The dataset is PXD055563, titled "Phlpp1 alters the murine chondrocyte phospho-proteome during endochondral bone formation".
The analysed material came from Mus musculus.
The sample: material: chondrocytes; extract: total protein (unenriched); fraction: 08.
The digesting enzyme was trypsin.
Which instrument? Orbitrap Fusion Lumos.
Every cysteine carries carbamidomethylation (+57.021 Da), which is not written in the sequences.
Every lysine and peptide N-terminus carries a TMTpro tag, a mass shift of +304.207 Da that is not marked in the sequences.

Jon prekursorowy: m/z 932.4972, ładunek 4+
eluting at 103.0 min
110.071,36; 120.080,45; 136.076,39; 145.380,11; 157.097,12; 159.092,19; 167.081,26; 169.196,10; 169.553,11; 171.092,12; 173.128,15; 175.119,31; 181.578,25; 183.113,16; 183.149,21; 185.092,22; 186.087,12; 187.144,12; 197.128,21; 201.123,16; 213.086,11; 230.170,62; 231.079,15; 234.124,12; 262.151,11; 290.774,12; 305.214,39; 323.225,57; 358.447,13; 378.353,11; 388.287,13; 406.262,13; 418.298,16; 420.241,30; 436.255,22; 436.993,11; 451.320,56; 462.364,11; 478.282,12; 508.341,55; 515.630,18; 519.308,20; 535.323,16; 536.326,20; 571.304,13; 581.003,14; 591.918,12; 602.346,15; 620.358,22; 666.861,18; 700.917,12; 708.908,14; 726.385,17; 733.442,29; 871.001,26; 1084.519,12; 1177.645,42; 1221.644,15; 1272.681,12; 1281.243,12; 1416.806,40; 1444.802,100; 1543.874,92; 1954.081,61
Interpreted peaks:
451.320  y1
508.341  y2
420.241  b1
519.308  b2
620.358  b3
733.442  b4
1954.081  b15
602.346  b3-18
305.214  cleaved tag
Rank 1: DVTLPLEAERPLVTDM(ox)TPSLETEM(ox)TLGK
Posterior probability: 90%
Not ruled out: none in contention
Modified residues: oxidation on M16 and oxidation on M24; Chemical formula: C149[13C]14H274N34[15N]4O55S2; Theoretical neutral mass: 3725.9604 Da; Precursor mass error: -0.2 ppm; Backbone bonds with an ion: 7 of 27; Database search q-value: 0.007; From protein: Microtubule-associated protein 4 (Map4, P27546); Organism: Mus musculus